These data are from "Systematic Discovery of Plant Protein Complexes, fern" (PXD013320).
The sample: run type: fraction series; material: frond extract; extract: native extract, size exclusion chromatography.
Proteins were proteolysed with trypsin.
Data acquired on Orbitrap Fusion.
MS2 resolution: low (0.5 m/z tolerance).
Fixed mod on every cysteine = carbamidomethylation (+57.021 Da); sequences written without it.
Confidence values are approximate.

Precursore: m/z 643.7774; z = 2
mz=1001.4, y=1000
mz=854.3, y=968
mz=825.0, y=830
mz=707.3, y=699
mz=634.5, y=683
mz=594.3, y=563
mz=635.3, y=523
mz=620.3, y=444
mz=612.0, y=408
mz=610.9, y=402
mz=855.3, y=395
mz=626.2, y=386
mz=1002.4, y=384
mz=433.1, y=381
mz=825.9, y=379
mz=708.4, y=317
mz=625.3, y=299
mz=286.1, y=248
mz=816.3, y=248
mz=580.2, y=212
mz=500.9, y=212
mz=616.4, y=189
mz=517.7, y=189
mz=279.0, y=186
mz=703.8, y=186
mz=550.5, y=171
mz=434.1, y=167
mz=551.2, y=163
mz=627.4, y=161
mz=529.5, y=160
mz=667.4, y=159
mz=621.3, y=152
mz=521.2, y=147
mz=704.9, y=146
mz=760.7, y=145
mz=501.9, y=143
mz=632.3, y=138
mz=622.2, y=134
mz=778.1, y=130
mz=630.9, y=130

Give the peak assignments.
y(6) (620.3) | y(7) +S (707.3) | y(8) +F (854.3) | y(9) +M[Oxidation] (1001.4) | y(10)++ +W (594.3) | b(2) +VW (286.1) | b(3) +M[Oxidation] (433.1) | b(4) +F (580.2) | b(5) +S (667.4) | prec-H2O++ (634.5) | y(6) 13C (621.3) | y(7) 13C (708.4) | y(8) 13C (855.3) | y(9) 13C (1002.4)

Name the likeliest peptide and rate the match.
VWM[Oxidation]FSGDTDGR
Certainty: very strong